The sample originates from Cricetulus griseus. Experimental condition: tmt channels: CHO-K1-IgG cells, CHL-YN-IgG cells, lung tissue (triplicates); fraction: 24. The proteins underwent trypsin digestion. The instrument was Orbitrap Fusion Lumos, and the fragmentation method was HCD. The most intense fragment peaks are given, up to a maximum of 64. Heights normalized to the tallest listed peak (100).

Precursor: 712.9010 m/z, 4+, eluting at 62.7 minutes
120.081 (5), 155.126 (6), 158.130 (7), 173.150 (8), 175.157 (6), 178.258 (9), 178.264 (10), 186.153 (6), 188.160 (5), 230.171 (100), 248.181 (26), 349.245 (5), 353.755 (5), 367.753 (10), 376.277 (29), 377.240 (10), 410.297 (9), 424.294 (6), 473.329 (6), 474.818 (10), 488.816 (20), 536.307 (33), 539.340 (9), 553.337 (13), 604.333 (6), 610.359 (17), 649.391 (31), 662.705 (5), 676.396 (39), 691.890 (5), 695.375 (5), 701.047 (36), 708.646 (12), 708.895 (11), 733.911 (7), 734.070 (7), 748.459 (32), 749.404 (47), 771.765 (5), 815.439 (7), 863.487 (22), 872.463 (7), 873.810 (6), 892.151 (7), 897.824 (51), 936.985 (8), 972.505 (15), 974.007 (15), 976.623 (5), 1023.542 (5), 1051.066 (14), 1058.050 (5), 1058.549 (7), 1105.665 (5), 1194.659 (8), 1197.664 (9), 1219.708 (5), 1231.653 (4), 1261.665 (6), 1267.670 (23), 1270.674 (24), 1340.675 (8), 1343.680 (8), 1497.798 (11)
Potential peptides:
  [TMT6plex]-FK[TMT6plex]LEENYDMK[TMT6plex]DVLC[Carbamidomethyl]K[TMT6plex] (99%)
Elemental formula: C117[13C]16H214N24[15N]4O35S2 | Theoretical neutral mass: 2847.5686 Da | Error: +2.2 ppm | Matched intensity: 65% | Bond coverage: 13 of 14 | Neutral mass: 2847.575 Da | Order taken from the database: M9-K10
Peaks accounted for:
120.081 → imm F
230.171 → intact tag
349.245 → a1
367.753 → b2++
376.277 → y1
377.240 → b1
424.294 → b3++
488.816 → b4++
536.307 → y2
553.337 → b5++
604.333 → internal DMK[TMT6plex]
610.359 → b6++
649.391 → y3
662.705 → b10+++
676.396 → y7++
691.890 → b7++
701.047 → b11+++
708.646 → precursor-NH3++++
708.895 → precursor-NH3++++ iso1
733.911 → y8++
734.070 → b12+++
748.459 → y4
749.404 → b8++
771.765 → b13+++
815.439 → y9++
863.487 → y5
872.463 → y10++
936.985 → y11++
976.623 → b4
1051.066 → b11++
1058.050 → y13++
1058.549 → y13++ iso1
1105.665 → b5
1219.708 → b6
1497.798 → b8